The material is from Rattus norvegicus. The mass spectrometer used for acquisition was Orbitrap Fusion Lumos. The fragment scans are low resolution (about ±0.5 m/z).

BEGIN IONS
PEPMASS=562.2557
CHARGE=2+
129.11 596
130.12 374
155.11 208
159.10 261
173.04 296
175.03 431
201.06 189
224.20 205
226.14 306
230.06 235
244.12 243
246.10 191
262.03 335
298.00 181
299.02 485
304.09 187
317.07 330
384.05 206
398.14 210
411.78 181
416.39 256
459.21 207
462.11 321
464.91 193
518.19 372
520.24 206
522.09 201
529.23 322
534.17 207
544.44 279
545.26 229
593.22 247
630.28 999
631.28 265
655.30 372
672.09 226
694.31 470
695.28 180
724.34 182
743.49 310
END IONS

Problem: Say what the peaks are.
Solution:
y1: 175.03
y2: 246.10
y4: 522.09
y5: 593.22
y6: 694.31
b3: 230.06
b4: 317.07
b4-H2O: 299.02
y6 isotope: 695.28

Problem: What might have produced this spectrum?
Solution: GGDSITAM[+15.9949]EAR
Est. probability: 99%

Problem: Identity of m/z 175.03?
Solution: mz=175.03; ion=y1; description=the last residue (R), charge 1+

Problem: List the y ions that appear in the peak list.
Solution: y1, y2, y4, y5 and y6.

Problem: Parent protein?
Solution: Neuropilin-2 (Nrp2, O35276), residues 508 to 518.